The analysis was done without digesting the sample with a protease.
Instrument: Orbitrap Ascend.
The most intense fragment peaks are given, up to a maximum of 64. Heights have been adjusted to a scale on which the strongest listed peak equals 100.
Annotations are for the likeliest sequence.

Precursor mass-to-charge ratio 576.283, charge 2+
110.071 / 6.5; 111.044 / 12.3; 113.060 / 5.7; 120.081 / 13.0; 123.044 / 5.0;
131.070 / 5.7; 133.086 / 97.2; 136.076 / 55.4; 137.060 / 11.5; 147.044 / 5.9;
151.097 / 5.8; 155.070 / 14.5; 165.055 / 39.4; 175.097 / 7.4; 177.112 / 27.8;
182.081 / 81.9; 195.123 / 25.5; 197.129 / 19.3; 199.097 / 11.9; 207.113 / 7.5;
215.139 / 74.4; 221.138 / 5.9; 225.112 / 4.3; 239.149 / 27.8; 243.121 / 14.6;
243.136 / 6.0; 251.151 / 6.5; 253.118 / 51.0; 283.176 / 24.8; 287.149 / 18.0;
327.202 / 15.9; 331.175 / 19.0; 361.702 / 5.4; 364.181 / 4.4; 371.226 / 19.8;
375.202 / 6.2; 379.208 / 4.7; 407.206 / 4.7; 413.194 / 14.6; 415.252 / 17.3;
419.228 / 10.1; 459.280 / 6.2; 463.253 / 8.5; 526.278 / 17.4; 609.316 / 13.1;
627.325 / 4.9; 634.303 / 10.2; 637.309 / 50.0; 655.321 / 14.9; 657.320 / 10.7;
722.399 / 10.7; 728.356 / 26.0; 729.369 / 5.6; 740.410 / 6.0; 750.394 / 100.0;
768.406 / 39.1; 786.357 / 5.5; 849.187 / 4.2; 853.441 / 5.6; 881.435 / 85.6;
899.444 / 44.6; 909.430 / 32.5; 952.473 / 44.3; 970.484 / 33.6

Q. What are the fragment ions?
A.
110.071  imm(H)
120.081  imm(F)
136.076  imm(Y)
182.081  y1
215.139  a2
243.136  b2
251.151  int. HL
253.118  y2
379.208  int. QHL
413.194  int. FQH
526.278  int. IFQH
627.325  a5
634.303  y5
637.309  b5-18
655.321  b5
740.410  a6
750.394  b6-18
768.406  b6
881.435  b7-18
899.444  b7
909.430  y7
952.473  b8-18
970.484  b8

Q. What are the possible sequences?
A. EIFQHLMAY
ID confidence: confident
Alternatives: -

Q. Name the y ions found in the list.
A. y1, y2, y5 and y7.

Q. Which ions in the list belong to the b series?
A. b2, b5, b6, b7 and b8.

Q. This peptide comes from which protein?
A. Interferon-induced GTP-binding protein Mx1 (MX1, P20591), residues 576 to 584.

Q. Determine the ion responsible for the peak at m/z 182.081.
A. That peak, m/z 182.081, is y1: the last residue (Y), charge 1+.